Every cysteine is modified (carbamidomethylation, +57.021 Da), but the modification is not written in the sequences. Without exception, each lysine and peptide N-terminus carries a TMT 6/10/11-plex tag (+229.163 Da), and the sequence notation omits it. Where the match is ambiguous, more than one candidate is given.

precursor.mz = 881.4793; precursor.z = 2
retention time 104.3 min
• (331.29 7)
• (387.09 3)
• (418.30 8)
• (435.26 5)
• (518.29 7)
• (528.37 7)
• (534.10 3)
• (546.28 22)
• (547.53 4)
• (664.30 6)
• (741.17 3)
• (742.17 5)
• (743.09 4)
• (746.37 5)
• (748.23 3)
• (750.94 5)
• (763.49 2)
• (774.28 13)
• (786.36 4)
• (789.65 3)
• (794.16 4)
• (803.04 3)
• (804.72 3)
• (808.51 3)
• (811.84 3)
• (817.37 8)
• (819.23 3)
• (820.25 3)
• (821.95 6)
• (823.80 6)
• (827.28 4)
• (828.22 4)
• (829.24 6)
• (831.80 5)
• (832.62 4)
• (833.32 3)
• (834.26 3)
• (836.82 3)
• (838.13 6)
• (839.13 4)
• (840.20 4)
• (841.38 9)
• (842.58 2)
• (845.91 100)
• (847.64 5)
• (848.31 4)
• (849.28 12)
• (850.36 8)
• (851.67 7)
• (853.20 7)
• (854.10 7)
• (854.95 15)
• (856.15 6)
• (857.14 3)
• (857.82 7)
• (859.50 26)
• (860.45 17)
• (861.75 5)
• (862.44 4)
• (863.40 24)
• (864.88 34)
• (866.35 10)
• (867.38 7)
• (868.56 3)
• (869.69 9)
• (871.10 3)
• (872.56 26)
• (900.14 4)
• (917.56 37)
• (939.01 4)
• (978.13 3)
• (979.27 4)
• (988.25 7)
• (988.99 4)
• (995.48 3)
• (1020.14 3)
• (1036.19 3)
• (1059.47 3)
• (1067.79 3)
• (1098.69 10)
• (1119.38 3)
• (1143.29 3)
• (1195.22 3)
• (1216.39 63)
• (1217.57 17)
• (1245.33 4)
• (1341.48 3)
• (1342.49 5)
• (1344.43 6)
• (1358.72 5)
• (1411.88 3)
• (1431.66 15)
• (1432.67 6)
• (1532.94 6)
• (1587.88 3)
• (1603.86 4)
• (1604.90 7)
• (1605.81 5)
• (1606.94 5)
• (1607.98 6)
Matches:
- TSQPMAPGVFLTQR, probability 0.99
Elemental formula: C75[13C]4H129N20[15N]O22S | Intensity explained: 32% | Protein: Lysine-specific demethylase PHF2 (PHF2, O75151) | Residues: 1040-1053 | Species: Homo sapiens | Observed mass: 1760.944 Da
Ion assignments:
| m/z | ion |
|---|---|
| 664.30 | y(5) |
| 763.49 | y(6) |
| 917.56 | y(8) |
| 1216.39 | y(11) |
| 1431.66 | y(13) |
| 331.29 | b(1) |
| 418.30 | b(2) |
| 546.28 | b(3) |
| 774.28 | b(5) |
| 1098.69 | b(9) |
| 1358.72 | b(11) |
| 1587.88 | b(13) |
| 528.37 | b(3)-H2O |
| 518.29 | a(3) |
| 817.37 | a(6) |
| 872.56 | prec-H2O^2 |
| 1217.57 | y(11) isotope |
| 1432.67 | y(13) isotope |

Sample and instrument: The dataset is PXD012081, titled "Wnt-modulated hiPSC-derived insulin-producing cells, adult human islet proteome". The specimen is from Homo sapiens. The sample: run type: fraction series; material: hiPSC-derived pancreatic endocrine cells and adult pancreatic islets (mixed in TMT pool); extract: basic pH reversed-phase peptide fraction. Proteins were subjected to digestion with trypsin. Spectra were acquired by CID fragmentation; the instrument was Orbitrap Fusion. Fragment m/z values are accurate only to about 0.5.